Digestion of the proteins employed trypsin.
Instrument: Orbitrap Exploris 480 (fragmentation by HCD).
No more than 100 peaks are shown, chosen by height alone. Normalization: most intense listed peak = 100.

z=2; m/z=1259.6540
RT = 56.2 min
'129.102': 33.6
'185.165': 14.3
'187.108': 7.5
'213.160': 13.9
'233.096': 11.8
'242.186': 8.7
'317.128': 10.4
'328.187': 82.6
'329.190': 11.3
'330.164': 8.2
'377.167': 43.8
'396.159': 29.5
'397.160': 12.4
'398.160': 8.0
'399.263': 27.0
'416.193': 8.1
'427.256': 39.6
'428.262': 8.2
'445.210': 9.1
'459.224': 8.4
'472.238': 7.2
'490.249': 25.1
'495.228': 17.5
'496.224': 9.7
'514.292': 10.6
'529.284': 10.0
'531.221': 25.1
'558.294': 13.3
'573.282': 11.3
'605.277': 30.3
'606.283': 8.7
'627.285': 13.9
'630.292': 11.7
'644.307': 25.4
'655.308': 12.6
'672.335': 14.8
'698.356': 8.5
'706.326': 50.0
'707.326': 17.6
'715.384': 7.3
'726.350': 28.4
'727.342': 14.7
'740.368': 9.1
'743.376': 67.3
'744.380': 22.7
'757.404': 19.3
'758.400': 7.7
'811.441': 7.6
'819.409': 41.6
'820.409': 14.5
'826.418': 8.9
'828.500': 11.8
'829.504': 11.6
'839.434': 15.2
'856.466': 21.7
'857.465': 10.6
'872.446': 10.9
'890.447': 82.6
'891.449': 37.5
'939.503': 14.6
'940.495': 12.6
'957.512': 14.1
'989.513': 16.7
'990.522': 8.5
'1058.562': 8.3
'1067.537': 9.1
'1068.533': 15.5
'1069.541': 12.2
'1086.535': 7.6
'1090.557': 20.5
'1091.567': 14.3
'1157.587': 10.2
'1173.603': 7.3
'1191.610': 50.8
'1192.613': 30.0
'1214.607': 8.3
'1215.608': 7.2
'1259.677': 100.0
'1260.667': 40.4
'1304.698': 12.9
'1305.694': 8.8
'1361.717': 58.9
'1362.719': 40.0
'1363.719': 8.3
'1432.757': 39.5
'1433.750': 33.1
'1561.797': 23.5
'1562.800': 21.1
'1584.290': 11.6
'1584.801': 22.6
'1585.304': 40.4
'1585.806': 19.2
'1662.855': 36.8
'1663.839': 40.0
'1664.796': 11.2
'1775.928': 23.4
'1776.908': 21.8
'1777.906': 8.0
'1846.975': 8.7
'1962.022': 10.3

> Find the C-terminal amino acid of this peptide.
D = aspartate.

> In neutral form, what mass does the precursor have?
The neutral mass is 2517.293 Da, from (m/z − 1.00728) × 2.

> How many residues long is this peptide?
24 amino acid residues.

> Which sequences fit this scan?
VIDVMNALTEAGITTVALTDLKDD
Conf.: secure, 99%

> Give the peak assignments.
b3	328.187
y8	890.447
b7	743.376
y13	1361.717
y11	1191.610
y6	706.326
y3	377.167
y7	819.409
y13 isotope	1362.719
b4	427.256
y14	1432.757
y8 isotope	891.449
y16	1662.855
y14 isotope	1433.750
y5	605.277
y11 isotope	1192.613
b7-NH3	726.350
a4	399.263
y4	490.249
y15	1561.797
y17	1775.928
b7 isotope	744.380
b8	856.466
y15 isotope	1562.800
y10	1090.557
y6 isotope	707.326
y9	989.513
b10-H2O	1068.533
b8-NH3	839.434
b6	672.335
b9-H2O	939.503
y7 isotope	820.409
a2	185.165
y10 isotope	1091.567
b9	957.512
b2	213.160
b5	558.294
y12	1304.698
b6-NH3	655.308
b10-H2O isotope	1069.541
b3 isotope	329.190
b8 isotope	857.465
internal MNA	317.128
b11	1157.587
y12 isotope	1305.694
y18	1846.975
internal LK	242.186
y5 isotope	606.283
y9 isotope	990.522
internal IDVM	459.224
b12	1214.607
y13 2nd isotope	1363.719
b4 isotope	428.262
internal LTD	330.164
internal VMNA	416.193
a7	715.384
y11-H2O	1173.603
b12 isotope	1215.608
y4-H2O	472.238

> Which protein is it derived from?
Biopolymer transport protein ExbD/TolR (Amuc_0546, B2UP14), residues 129 to 152.

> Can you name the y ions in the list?
y3, y4, y5, y6, y7, y8, y9, y10, y11, y12, y13, y14, y15, y16, y17 and y18.